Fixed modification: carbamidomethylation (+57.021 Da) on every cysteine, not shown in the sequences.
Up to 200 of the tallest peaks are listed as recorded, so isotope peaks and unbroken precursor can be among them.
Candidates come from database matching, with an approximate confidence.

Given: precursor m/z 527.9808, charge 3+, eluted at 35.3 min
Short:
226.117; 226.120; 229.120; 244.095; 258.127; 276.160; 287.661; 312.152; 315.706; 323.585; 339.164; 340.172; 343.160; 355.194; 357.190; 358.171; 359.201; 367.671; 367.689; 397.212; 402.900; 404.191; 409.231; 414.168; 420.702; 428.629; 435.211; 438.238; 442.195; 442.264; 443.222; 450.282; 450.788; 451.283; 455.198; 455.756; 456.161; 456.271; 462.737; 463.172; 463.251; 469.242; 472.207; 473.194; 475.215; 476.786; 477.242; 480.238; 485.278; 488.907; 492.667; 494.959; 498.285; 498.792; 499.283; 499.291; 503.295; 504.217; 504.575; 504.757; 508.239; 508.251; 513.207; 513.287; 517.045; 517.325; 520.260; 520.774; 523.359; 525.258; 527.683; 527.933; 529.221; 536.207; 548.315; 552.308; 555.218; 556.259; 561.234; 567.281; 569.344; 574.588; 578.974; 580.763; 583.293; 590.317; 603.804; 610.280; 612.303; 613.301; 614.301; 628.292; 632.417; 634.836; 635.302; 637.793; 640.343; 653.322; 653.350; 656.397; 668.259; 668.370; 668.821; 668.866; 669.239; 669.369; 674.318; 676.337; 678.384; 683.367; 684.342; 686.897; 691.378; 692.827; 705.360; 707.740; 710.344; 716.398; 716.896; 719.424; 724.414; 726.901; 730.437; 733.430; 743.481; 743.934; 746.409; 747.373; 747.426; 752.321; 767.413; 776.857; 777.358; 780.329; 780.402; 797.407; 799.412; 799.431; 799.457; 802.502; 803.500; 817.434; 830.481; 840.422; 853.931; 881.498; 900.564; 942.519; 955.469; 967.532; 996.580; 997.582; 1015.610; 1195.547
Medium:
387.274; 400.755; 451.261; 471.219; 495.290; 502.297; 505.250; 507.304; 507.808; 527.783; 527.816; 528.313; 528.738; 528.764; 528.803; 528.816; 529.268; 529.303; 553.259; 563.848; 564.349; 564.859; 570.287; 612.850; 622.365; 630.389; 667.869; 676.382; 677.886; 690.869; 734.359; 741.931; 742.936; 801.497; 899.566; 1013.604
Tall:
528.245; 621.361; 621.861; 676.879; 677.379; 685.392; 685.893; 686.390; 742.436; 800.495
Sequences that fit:
1) VLQDLNVGIKDVIR, probability 99%
Modifications: none
Calculated mass: 1580.9250 Da
Precursor error: -2.8 ppm
Cleavages seen: 11 of 13
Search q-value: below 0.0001
Measured neutral mass: 1580.921 Da
Peaks accounted for: 676.879 (y12-NH3^2) | 685.392 (y12^2) | 621.361 (y11^2) | 800.495 (y7) | 677.379 (y12-NH3^2 M+1) | 685.893 (y12^2 M+1) | 621.861 (y11^2 M+1) | 742.436 (y13^2 M+1) | 686.390 (y12^2 M+2) | 741.931 (y13^2) | 676.382 (y12-H2O^2) | 564.349 (y10^2 M+1) | 801.497 (y7 M+1) | 630.389 (y5) | 507.304 (y9^2) | 563.848 (y10^2) | 677.886 (y12-NH3^2 M+2) | 387.274 (y3) | 622.365 (y11^2 M+2) | 899.566 (y8) | 502.297 (y4) | 507.808 (y9^2 M+1) | 742.936 (y13^2 M+2) | 471.219 (internal QDLN) | 400.755 (y7^2) | 612.850 (y11-NH3^2) | 1013.604 (y9) | 743.481 (y6) | 494.959 (y13^3) | 678.384 (y12-NH3^2 M+3) | 686.897 (y12^2 M+3) | 900.564 (y8 M+1) | 450.282 (y8^2) | 733.430 (y13-NH3^2) | 343.160 (internal DLN) | 802.502 (y7 M+2) | 996.580 (y9-NH3) | 552.308 (b5-NH3) | 450.788 (y8^2 M+1) | 803.500 (y7 M+3) | 997.582 (y9-NH3 M+1) | 485.278 (y4-NH3) | 438.238 (b4-H2O) | 683.367 (b6)

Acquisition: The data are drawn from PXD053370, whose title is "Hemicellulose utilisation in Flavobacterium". Organism: Flavobacterium sp. F52. Sample conditions: strain: DSM2064 (UW101); material: whole cells; medium: minimal A medium with glucose. The protein sample was treated with trypsin for digestion. Instrument = Orbitrap Fusion.